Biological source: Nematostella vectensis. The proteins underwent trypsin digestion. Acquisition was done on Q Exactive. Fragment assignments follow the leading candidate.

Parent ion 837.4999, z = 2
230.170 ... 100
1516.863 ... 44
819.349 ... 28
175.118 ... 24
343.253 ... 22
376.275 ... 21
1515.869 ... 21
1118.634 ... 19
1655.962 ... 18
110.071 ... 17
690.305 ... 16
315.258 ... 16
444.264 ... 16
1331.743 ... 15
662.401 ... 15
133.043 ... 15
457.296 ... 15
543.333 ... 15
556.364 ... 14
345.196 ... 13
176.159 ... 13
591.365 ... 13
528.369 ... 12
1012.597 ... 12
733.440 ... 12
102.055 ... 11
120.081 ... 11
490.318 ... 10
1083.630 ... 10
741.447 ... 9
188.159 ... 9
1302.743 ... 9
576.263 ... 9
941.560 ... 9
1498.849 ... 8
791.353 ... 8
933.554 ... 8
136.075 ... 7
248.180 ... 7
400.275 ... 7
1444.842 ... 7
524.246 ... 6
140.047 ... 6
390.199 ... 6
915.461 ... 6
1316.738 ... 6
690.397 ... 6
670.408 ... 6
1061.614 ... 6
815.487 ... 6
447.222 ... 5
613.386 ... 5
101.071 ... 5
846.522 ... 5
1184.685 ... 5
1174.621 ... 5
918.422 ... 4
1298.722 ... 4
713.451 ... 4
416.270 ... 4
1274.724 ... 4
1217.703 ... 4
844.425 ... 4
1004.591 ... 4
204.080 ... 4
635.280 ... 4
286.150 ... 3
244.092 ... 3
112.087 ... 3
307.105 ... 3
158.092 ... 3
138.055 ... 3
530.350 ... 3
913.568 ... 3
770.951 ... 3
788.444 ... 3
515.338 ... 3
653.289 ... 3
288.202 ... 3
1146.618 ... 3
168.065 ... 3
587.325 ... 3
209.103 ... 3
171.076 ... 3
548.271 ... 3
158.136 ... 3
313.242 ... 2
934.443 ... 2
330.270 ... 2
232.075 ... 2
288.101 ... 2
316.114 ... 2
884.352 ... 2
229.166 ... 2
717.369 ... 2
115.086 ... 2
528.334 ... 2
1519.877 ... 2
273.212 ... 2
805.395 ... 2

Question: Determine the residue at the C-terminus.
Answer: K, lysine.

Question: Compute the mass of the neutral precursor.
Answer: 1672.985 Da, found by subtracting 1.00728 from the m/z and multiplying the difference by 2.

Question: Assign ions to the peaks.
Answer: y1 +K[TMT6plex] 376.275, y2 +N 490.318, y3 +T 591.365, y4 +A 662.401, y5 +A 733.440, y6 +L 846.522, y7 +S 933.554, y8 +A 1004.591, y9 +G 1061.614, y10 +G 1118.634, y11 +V 1217.703, y12 +G 1274.724, y13 +G 1331.743, b1 +[TMT6plex]-L 343.253, b2 +G 400.275, b3 +G 457.296, b4 +V 556.364, b5 +G 613.386, b6 +G 670.408, b7 +A 741.447, b9 +SL 941.560, b10 +A 1012.597, b11 +A 1083.630, b12 +T 1184.685, b13 +N 1298.722, a1 315.258, a4 528.369, a7 713.451, a9 913.568, cleaved tag 230.170

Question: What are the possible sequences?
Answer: [TMT6plex]-LGGVGGASLAATNK[TMT6plex]
Confidence: 0.99

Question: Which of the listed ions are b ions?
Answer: b1, b2, b3, b4, b5, b6, b7, b9, b10, b11, b12 and b13.